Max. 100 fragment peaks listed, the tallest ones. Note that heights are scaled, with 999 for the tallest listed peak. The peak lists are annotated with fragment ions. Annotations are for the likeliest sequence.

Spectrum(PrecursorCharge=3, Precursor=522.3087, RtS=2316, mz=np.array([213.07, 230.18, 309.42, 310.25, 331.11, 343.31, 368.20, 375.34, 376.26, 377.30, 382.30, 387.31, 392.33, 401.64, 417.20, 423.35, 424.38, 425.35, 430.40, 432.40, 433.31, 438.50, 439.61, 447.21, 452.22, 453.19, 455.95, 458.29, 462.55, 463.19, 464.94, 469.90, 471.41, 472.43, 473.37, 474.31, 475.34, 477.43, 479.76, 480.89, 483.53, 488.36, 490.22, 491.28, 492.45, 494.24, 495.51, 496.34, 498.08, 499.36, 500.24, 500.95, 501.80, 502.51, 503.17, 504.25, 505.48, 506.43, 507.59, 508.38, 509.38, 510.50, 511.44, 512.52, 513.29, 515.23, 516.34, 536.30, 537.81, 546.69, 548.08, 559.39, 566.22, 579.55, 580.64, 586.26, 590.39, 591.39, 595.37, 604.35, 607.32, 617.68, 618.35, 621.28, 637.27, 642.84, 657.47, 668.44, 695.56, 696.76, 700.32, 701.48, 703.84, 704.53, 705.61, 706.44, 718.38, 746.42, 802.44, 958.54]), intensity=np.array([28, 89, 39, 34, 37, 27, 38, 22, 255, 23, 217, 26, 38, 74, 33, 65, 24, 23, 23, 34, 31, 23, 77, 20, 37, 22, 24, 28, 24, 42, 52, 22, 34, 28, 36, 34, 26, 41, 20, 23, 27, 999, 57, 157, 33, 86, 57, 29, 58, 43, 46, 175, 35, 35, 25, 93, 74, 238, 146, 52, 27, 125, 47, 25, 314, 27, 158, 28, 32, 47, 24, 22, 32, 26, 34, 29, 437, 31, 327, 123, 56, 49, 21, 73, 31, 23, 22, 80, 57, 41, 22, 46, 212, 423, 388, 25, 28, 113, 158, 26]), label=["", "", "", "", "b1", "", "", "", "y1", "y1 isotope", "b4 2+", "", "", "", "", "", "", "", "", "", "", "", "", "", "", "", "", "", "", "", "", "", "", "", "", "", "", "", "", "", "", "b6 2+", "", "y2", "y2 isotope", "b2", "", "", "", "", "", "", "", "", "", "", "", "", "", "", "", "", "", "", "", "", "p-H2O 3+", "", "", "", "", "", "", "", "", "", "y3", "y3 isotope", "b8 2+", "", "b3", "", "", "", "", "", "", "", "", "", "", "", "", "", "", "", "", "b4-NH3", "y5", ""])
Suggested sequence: (tmt)-TYLRPDVDK(tmt)
Match confidence: almost certain
Other possibilities: n/a
Chemical formula: C65[13C]8H119N15[15N]2O20 | Error: +1.0 ppm | Explained intensity: 38% | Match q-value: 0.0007 | Residues the ladder does not order: P5-D6

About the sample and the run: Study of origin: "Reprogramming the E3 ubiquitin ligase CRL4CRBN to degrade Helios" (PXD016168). The sample was taken from Homo sapiens. Sample conditions: run type: fraction series; strain: Jurkat; material: cells; health: T-cell acute lymphoblastic leukemia cell line; time: 4 hours; tmt channels: vehicle (DMSO) x3, ALV1 1 µM, ALV2 1 µM; fraction: 3. Protein cleavage by trypsin. Mass spectrometer: Orbitrap Fusion Lumos. Fragmentation method: CID. Low-resolution MS/MS; allow 0.5 m/z on fragment masses.